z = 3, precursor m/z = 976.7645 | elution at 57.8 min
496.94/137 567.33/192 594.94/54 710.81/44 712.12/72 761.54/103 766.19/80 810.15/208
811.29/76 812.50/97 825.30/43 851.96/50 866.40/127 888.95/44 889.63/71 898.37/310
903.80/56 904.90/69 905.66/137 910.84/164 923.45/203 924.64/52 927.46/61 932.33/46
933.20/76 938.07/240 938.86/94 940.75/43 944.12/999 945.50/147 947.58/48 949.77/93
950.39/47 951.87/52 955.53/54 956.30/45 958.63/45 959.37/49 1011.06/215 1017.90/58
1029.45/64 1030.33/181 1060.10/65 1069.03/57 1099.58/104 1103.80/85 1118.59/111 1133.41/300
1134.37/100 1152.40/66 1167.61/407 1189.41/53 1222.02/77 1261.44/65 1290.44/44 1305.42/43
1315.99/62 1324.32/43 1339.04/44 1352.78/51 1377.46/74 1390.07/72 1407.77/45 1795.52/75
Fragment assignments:
p-H3PO4+++ 944.12
y20++ 1167.61
b15++ 898.37
y9 1133.41
b16-H2O++ 938.07
b18-H3PO4++ 1011.06
y6 810.15
y7 923.45
y9++ 567.33
b8 1030.33
b4-H3PO4 496.94
y15++ 866.40
y20-H3PO4++ 1118.59
b9-H3PO4 1099.58
y13++ 761.54
y9 isotope 1134.37
b13++ 812.50
y16++ 949.77
b20-H3PO4++ 1103.80
y6 isotope 811.29
b15 1795.52
b23++ 1377.46
b20++ 1152.40
b18++ 1060.10
b4 594.94
y7 isotope 924.64
b8-H3PO4 932.33
y12++ 710.81
y22-H3PO4++ 1290.44
y7-H3PO4 825.30
y11 1305.42
Proposed peptides:
1) LHYT[Phospho]PPLQS[Phospho]PITDGDPLLGQS[Phospho]PWR (likely, 80%)
2) LHY[Phospho]TPPLQS[Phospho]PITDGDPLLGQS[Phospho]PWR (long shot, 10%)
The doubt is over which residue is modified.
From protein: Protein lin-9 homolog (Lin9, Q8C735)
Organism: Mus musculus

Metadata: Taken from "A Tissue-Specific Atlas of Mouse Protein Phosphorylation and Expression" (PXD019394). The biological material was derived from Mus musculus. Protease used: trypsin. Instrument: LTQ Orbitrap, CID. Fragment tolerance: 0.5 m/z.